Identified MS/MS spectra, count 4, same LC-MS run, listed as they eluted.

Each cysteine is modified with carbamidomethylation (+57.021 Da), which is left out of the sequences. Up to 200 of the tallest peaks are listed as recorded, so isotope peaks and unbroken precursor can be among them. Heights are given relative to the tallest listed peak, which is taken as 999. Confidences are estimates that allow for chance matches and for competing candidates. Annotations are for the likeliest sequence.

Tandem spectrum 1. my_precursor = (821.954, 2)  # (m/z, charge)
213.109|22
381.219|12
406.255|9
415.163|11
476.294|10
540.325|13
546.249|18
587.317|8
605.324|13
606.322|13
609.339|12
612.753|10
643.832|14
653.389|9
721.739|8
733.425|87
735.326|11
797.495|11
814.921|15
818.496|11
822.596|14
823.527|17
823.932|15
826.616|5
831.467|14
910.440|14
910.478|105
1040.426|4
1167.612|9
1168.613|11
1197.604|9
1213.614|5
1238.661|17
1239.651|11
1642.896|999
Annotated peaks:
609.34 → y5+
910.48 → y8+ +PGF
1167.61 → y10+ +EK
1238.66 → y11+ +A
476.29 → b4+
605.32 → b5+ +E
733.43 → b6+ +K
587.32 → b5-H2O+
1642.90 → parent+
1168.61 → y10+ iso1
Putative IDs:
- KYLAEKPGFYSAIR (fairly confident, 90%)
PTMs: none
Chemical formula: C78H119N19O20
Intensity explained: 81%
Protein match: Adenosylhomocysteinase (ahcY, Q9ABH0)
Observed mass: 1641.893 Da

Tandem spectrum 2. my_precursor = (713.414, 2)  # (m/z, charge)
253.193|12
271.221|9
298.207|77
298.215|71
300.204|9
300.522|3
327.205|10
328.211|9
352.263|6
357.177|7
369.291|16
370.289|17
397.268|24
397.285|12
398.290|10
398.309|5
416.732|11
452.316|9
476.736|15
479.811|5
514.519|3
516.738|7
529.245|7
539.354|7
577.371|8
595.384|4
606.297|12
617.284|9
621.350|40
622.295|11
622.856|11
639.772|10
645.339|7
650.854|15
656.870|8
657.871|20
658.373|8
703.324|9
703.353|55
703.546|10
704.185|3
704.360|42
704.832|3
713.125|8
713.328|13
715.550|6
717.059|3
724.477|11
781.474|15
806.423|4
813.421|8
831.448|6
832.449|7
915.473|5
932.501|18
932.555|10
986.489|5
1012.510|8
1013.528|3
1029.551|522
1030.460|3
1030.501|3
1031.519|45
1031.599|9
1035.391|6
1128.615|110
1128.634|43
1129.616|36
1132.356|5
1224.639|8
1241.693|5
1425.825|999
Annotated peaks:
606.30 → y5+
703.35 → y6+ +P
831.45 → y7+ +K
932.50 → y8+ +T
1029.55 → y9+ +P
1128.62 → y10+ +V
1241.69 → y11+ +I
621.35 → y11++
656.87 → y12++ +A
298.22 → b3+ +IAI
397.29 → b4+ +V
595.38 → b6+ +PT
915.47 → y8-NH3+
1012.51 → y9-NH3+
577.37 → b6-H2O+
1425.83 → parent+
327.21 → internal-PTK
529.25 → internal-PMATQ
704.36 → y6+ iso1
832.45 → y7+ iso1
1129.62 → y10+ iso1
Putative IDs:
- IAIVPTKPMATQR (confident, 99%)
PTMs: none
Chemical formula: C63H112N18O17S
Intensity explained: 77%
Protein match: NADP-dependent malic enzyme (CCNA_03663, A0A0H3CFK2)
Observed mass: 1424.813 Da

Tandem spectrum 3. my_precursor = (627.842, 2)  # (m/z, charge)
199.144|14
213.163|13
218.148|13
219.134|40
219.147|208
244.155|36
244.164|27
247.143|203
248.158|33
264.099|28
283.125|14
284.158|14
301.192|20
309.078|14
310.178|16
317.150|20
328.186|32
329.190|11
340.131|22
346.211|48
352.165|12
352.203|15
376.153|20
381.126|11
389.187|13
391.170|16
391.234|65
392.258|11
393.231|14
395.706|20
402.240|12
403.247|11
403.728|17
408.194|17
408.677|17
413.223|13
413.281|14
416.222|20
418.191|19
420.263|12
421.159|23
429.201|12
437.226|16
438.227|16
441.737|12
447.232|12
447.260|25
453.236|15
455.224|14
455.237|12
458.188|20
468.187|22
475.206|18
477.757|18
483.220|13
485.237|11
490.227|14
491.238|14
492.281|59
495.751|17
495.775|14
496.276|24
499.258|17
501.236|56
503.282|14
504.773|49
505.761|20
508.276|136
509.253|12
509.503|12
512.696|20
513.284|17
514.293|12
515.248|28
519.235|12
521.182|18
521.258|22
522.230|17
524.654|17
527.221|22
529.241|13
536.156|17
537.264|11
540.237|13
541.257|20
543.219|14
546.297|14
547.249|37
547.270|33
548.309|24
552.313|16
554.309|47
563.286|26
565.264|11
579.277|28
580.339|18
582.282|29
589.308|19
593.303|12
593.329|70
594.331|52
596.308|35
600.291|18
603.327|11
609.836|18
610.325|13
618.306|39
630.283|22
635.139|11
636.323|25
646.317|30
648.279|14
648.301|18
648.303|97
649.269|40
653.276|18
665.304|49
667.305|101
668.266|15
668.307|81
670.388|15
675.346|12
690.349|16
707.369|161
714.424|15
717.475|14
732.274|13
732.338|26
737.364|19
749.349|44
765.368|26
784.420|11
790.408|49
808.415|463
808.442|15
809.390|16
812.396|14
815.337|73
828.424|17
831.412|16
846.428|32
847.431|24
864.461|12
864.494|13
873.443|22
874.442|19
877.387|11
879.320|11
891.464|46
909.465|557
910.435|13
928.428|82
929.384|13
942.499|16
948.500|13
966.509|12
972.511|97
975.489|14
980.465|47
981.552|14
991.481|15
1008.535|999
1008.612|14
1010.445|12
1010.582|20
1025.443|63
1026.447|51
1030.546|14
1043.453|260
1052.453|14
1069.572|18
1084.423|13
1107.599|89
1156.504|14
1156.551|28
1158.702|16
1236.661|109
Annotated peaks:
244.16 → y2+ +PK
391.23 → y3+ +F
492.28 → y4+ +T
593.33 → y5+ +T
707.37 → y6+ +N
808.42 → y7+ +T
909.47 → y8+ +T
455.24 → y8++
1008.54 → y9+ +V
504.77 → y9++
1107.60 → y10+ +V
554.31 → y10++
247.14 → b2+ +FV
346.21 → b3+ +V
447.26 → b4+ +T
548.31 → b5+ +T
864.46 → b8+ +NTT
690.35 → y6-NH3+
790.41 → y7-H2O+
395.71 → y7-H2O++
891.46 → y8-H2O+
495.78 → y9-H2O++
846.43 → b8-H2O+
219.15 → a2+
199.14 → internal-VV
418.19 → internal-TTNT
594.33 → y5+ iso1
847.43 → b8-H2O+ iso1
Putative IDs:
- FVVTTNTTFPK (confident, 99%)
PTMs: none
Chemical formula: C59H91N13O17
Intensity explained: 48%
Protein match: Zinc metalloprotease (CCNA_03619, A0A0H3CCN8)
Observed mass: 1253.669 Da
Looks chimeric with: VIDLM(ox)CPYTK/2 at m/z 628.30, with y2+ 248.16, b3+ 328.19, y4+ 508.28, y5+ 668.31, y6+ 815.34, y7+ 928.43, y8+ 1043.45

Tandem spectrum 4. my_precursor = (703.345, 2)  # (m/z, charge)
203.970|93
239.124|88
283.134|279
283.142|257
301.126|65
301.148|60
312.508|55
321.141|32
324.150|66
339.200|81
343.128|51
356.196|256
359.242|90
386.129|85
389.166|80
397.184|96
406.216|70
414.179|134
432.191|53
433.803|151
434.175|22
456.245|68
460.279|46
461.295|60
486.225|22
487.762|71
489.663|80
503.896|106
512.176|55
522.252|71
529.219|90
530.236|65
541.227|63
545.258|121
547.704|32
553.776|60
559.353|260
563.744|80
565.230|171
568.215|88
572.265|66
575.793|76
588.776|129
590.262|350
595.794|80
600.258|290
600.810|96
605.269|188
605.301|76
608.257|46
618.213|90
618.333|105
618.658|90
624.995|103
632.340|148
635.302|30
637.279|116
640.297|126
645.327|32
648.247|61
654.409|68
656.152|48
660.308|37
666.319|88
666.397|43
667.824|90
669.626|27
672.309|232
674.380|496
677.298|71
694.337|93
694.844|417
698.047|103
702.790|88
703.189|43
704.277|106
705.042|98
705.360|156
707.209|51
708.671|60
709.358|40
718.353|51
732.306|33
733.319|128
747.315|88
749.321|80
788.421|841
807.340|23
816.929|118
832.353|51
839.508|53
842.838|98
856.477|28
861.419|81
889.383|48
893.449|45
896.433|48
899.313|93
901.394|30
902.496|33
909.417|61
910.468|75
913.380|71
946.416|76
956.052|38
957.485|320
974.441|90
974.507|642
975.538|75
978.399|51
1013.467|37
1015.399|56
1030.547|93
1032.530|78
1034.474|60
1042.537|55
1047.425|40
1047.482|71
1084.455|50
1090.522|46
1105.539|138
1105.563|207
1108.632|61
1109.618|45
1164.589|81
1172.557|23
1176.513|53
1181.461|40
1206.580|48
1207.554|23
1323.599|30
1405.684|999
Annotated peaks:
359.24 → y3+ +ALR
460.28 → y4+ +T
559.35 → y5+ +V
674.38 → y6+ +D
788.42 → y7+ +N
974.51 → y8+ +W
487.76 → y8++
1105.54 → y9+ +M
1206.58 → y10+ +T
667.82 → y12++ +GA
301.15 → b4+
432.19 → b5+ +M
732.31 → b7+ +WN
946.42 → b9+ +DV
957.49 → y8-NH3+
283.14 → b4-H2O+
414.18 → b5-H2O+
600.26 → b6-H2O+
694.34 → parent-H2O++
694.84 → parent-NH3++
1405.68 → parent+
Putative IDs:
- AGATMWNDVTALR (confident, 99%)
PTMs: none
Chemical formula: C60H96N18O19S
Intensity explained: 38%
Protein match: Dihydropteroate synthase (CCNA_03332, A0A0H3CCU6)
Observed mass: 1404.675 Da

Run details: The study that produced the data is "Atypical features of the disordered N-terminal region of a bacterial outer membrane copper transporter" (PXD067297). The sample is from Caulobacter vibrioides NA1000. Sample conditions: strain: NA1000; medium: PYE. For digestion, trypsin was used. Data were collected on timsTOF Pro.